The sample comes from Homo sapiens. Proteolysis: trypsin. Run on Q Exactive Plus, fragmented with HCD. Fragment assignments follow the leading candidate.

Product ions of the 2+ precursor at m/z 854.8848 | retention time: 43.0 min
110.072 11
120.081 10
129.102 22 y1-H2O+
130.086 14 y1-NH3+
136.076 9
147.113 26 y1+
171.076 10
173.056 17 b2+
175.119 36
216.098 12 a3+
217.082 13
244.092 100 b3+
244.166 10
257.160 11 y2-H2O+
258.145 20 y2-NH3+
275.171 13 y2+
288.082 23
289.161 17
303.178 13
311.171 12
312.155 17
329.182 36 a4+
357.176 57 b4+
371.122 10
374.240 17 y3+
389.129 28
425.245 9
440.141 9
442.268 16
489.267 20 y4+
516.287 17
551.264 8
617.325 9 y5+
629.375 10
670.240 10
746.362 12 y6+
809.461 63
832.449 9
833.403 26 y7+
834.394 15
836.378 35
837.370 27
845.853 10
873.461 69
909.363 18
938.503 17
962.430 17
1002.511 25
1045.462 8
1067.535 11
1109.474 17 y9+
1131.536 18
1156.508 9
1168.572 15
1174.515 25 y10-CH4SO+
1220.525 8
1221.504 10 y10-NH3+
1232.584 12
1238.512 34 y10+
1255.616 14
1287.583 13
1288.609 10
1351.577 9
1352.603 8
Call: GDALIEM[Oxidation]ESEQDVQK at M+1 (50%)
Neutral mass: 1707.755 Da (M+1 peak)